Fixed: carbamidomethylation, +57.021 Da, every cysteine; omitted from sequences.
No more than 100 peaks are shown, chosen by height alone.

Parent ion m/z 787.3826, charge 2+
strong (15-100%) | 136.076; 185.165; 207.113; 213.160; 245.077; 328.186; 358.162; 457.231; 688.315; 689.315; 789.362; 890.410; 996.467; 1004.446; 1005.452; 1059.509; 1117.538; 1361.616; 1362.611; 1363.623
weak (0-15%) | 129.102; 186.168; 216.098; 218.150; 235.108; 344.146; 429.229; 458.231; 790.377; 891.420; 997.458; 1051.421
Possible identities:
1. LVDEINTTPEEDAK	0.99
Calculated monoisotopic mass: 1572.7519 Da
Share of listed intensity explained: 85%
Bond coverage: 8 of 13
Measured neutral mass: 1572.751 Da
Explained peaks:
| m/z | ion |
|---|---|
| 218.150 | y2 |
| 688.315 | y6 |
| 789.362 | y7 |
| 890.410 | y8 |
| 1004.446 | y9 |
| 1117.538 | y10 |
| 1361.616 | y12 |
| 213.160 | b2 |
| 328.186 | b3 |
| 457.231 | b4 |
| 129.102 | y1-H2O |
| 185.165 | a2 |
| 216.098 | NT internal |
| 245.077 | DE internal |
| 344.146 | VDE internal |
| 358.162 | DEI internal |
| 186.168 | a2 M+1 |
| 458.231 | b4 M+1 |
| 689.315 | y6 M+1 |
| 891.420 | y8 M+1 |
| 1005.452 | y9 M+1 |
| 1362.611 | y12 M+1 |
| 1363.623 | y12 M+2 |

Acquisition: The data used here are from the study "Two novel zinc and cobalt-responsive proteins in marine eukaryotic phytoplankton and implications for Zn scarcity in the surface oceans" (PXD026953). Conditions of this sample: organism: Thalassiosira pseudonana; strain: CCMP1335; material: whole cells; treatment: zinc added (no cobalt); time: log phase; medium: EDTA-buffered trace metal seawater medium. Protein cleavage by trypsin. MS/MS acquired on Q Exactive.